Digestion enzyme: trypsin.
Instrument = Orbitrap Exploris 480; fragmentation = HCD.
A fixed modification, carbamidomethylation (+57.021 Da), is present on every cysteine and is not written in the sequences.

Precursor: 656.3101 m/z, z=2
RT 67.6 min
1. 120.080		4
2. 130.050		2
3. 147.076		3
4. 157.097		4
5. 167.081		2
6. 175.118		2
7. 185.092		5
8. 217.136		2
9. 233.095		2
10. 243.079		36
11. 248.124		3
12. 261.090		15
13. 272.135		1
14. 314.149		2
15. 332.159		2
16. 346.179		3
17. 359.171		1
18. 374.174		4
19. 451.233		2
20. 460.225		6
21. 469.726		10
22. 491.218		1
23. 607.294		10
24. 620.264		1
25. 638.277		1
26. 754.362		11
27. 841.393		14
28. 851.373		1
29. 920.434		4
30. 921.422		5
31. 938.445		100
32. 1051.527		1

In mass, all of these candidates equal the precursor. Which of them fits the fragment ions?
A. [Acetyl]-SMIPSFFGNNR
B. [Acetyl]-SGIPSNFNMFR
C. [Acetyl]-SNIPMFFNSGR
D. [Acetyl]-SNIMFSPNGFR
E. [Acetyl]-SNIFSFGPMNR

A, that is, [Acetyl]-SMIPSFFGNNR. Matching the b and y ions to the spectrum gives 11 for A, 2 for B, 2 for C, 2 for D and 2 for E.

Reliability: 99%
Annotated peaks: F immonium (120.08); b1 (130.05); int(PS-CO) (157.10); int(PS-H2O) (167.08); y1 (175.12); int(PS) (185.09); a2 (233.10); b2-H2O (243.08); b2 (261.09); y2-NH3 (272.14); int(PSF-H2O) (314.15); int(PSF) (332.16); a3 (346.18); b3 (374.17); y4 (460.23); y8²⁺ (469.73); y5 (607.29); y6 (754.36); y7 (841.39); y8-H2O (920.43); y8-NH3 (921.42); y8 (938.45); y9 (1051.53)